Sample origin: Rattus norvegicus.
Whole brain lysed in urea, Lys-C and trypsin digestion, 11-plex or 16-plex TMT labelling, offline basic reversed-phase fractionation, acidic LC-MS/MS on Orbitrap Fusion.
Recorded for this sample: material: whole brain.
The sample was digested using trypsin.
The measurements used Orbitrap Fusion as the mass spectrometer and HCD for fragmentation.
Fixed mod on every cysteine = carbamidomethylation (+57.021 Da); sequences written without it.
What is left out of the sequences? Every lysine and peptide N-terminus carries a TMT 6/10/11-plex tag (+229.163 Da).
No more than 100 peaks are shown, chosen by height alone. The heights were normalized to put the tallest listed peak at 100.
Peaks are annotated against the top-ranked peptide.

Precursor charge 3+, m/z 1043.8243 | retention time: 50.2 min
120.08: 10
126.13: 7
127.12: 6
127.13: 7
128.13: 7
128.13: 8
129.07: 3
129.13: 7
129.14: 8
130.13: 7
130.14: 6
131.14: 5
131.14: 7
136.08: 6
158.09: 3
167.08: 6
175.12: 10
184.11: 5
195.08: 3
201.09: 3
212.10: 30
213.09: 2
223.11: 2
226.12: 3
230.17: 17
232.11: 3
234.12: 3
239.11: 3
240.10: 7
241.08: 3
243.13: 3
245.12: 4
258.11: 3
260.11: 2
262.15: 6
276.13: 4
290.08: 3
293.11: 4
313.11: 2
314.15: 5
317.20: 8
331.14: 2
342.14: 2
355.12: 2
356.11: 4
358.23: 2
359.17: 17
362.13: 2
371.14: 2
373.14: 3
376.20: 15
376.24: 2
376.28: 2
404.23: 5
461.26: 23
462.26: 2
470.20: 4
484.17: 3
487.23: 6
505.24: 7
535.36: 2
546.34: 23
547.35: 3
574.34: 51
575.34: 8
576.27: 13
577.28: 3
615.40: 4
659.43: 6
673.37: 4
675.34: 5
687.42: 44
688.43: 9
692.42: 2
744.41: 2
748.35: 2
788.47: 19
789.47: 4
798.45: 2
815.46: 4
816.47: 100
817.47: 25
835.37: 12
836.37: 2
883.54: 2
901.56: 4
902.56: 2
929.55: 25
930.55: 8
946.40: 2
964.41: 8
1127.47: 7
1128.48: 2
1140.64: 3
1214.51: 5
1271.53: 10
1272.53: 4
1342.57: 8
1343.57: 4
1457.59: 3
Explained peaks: y1 +R (175.12); y2 +S (262.15); y3 +N (376.20); y4 +E (505.24); y5 +A (576.27); y6 +V (675.34); y7 +C (835.37); y8 +E (964.41); y9 +Y (1127.47); y10 +S (1214.51); y11 +G (1271.53); y12 +A (1342.57); y13 +D (1457.59); b1 +S (317.20); b2 +S (404.23); b3 +G (461.26); b4 +I (574.34); b5 +L (687.42); b6 +E (816.47); b7 +I (929.55); b9 +PN (1140.64); y1-17 (158.09); y2-17 (245.12); y3-17 (359.17); y4-18 (487.23); y8-18 (946.40); b6-18 (798.45); a2 (376.24); a4 (546.34); a5 (659.43); a6 (788.47); a7 (901.56); internal-AG (129.07); internal-PN-28 (184.11); internal-AE (201.09); internal-PN (212.10); internal-CV-28 (232.11); internal-QE-18 (240.10); internal-LE (243.13); internal-QE (258.11); internal-CV (260.11); internal-FQ (276.13); internal-EC (290.08); internal-YE (293.11); internal-CVA (331.14); internal-QED-18 (355.12); internal-QED (373.14); imm F (120.08); imm Y (136.08); intact tag (230.17); reporter (126.13); reporter (127.12); reporter (127.13); reporter (128.13); reporter (128.13); reporter (129.13); reporter (129.14); reporter (130.13); reporter (130.14); reporter (131.14); reporter (131.14); b3+i (462.26); a4+i (547.35); b4+i (575.34); y5+i (577.28); b5+i (688.43); a6+i (789.47); b6+i (817.47); y7+i (836.37); a7+i (902.56); b7+i (930.55); y9+i (1128.48); y11+i (1272.53); y12+i (1343.57)
Candidate sequences: {"SSGILEIPNFQQEDAGSYECVAENSR": "99%"}
Chemical formula: C129[13C]4H206N35[15N]O49S | Precursor mass error: -1.6 ppm | Backbone bonds with an ion: 21 of 25 | Protein match: Contactin-4 (Cntn4, Q62845) | Protein positions: 276-301 | Order taken from the database: P8-N9, F10-E13